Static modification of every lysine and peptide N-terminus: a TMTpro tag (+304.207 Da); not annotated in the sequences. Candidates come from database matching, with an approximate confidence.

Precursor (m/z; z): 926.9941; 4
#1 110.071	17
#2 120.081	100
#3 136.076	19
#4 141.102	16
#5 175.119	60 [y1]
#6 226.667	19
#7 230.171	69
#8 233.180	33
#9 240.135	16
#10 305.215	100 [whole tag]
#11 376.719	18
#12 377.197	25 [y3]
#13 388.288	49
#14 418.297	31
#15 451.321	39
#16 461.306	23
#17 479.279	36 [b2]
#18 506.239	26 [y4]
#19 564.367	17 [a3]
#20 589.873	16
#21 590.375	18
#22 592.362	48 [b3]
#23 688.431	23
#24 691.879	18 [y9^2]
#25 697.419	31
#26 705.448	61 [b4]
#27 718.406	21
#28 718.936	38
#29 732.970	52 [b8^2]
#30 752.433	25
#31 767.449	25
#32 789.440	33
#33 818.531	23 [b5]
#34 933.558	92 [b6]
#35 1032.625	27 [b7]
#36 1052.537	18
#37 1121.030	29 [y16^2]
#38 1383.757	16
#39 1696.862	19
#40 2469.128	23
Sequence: SSILLDVKPWDDETDMAKLEECVR
Probability: 0.90
Next best: none found
PTMs: only the fixed ones | Molecular formula: C144[13C]21H269N33[15N]6O51S2 | Calculated mass: 3703.9623 Da | Explained intensity: 45% | Measured neutral mass: 3703.947 Da | Order not fixed by the main ion series: S1-S2, P9-D15, M16-E20, C22-V23

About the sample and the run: The material is from Homo sapiens. The sample: strain: LNCaP; material: nuclear lysate. The sample was digested using trypsin. MS instrument: Orbitrap Exploris 480 | fragmentation: HCD.